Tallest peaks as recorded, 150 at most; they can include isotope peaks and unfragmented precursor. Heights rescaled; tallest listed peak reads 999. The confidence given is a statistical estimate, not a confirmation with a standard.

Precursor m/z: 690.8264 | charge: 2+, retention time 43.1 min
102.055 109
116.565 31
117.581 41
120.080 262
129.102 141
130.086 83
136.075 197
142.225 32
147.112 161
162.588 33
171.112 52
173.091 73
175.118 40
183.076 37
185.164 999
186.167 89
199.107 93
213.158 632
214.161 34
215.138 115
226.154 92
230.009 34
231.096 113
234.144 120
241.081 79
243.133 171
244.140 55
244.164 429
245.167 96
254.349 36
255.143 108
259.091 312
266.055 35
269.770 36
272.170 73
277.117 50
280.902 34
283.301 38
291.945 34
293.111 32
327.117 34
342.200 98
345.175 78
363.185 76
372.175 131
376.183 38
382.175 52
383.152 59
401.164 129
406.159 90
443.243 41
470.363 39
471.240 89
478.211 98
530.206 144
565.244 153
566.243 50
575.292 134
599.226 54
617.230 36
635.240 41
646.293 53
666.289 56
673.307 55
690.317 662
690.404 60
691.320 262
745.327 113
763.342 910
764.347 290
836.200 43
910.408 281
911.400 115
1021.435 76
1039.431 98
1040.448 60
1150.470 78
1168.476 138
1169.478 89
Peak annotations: y1+ +K = 147.11, y2+ +S = 234.14, y3+ +E = 363.19, y4+ +D = 478.21, y5+ +S = 565.24, y6+ +T = 666.29, y7+ +P = 763.34, y7++ = 382.18, y8+ +F = 910.41, b2+ +VL = 213.16, b3+ +E = 342.20, b4+ +E = 471.24, y1-H2O+ = 129.10, y1-NH3+ = 130.09, y3-H2O+ = 345.18, y7-H2O+ = 745.33, y9-H2O+ = 1021.44, a2+ = 185.16, internal PT-CO = 171.11, internal PT = 199.11, internal LE-CO = 215.14, internal EE-CO = 231.10, internal EE-H2O = 241.08, internal LE = 243.13, internal EE = 259.09, internal EF = 277.12, internal LEE = 372.18, internal PTSD = 401.16, internal EEF = 406.16, internal PTSDE = 530.21, E immonium = 102.06, F immonium = 120.08, a2+ isotope = 186.17, b2+ isotope = 214.16, y5+ isotope = 566.24, y7+ isotope = 764.35
Candidate: VLEEFPTSDESK, very strong
Modified residues: none
Monoisotopic mass: 1379.6456 Da
Error: -5.4 ppm
Intensity explained: 63%
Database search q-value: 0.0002
Protein's organism: Nitrospira moscoviensis
Order not shown by the fragments: V1-L2

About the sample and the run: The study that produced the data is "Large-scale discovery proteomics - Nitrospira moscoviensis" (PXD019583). The sample was sourced from Nitrospira moscoviensis. Recorded for this sample: run type: fraction series; strain: M-1; genome: NZ_CP011801.1; material: cells; medium: NOB mineral salts medium with nitrite; setting: membrane bioreactor, steady state; extract: soluble protein fraction, high pH reversed-phase fractionated; fraction: high pH fraction 2. Protease: trypsin. Data acquired on Q Exactive.